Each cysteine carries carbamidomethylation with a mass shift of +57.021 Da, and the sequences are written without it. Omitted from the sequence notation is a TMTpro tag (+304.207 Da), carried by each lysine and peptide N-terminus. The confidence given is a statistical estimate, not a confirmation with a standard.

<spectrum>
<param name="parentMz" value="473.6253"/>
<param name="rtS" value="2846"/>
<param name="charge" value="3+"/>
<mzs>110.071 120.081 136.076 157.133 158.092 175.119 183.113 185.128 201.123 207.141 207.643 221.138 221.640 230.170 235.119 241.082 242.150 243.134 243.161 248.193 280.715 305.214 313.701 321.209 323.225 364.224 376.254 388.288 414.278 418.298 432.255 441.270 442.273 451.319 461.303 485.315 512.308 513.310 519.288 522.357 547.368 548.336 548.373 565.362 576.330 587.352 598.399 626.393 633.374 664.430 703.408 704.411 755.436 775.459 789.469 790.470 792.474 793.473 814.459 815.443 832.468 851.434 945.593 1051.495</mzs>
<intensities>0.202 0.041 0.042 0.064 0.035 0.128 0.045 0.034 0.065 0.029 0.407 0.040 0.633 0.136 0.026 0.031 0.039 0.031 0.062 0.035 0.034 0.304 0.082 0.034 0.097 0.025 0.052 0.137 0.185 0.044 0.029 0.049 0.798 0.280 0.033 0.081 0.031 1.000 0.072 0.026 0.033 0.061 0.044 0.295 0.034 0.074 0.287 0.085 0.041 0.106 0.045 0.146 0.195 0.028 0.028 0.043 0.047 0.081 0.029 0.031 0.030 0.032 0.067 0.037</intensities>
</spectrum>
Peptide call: HAIEVNK, secure, 99%
Molecular formula: C51[13C]14H109N13[15N]4O17
Precursor error: +0.2 ppm
Share of listed intensity explained: 65%
Cleavages seen: 6 of 6
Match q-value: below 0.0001
Taxon: Mus musculus
Measured neutral mass: 1417.854 Da
Order not fixed by the main ion series: none
Annotation:
imm(H): 110.071
int. AI-CO: 157.133
int. AI: 185.128
b1 2+: 221.640
int. IE: 243.134
whole tag: 305.214
b3 2+: 313.701
a1: 414.278
b1: 442.273
y1: 451.319
a2: 485.315
b2: 513.310
y2-NH3: 548.336
y2: 565.362
a3: 598.399
b3: 626.393
y3: 664.430
b4: 755.436
y4-H2O: 775.459
y4: 793.473

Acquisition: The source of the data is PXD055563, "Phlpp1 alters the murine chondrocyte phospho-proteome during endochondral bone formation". The biological source of the sample is Mus musculus. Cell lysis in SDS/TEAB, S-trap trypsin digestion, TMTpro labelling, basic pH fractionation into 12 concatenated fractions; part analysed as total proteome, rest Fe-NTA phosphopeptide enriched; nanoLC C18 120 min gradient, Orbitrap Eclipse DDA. Sample conditions: material: chondrocytes; extract: total protein (unenriched); fraction: 06. Protein cleavage by trypsin.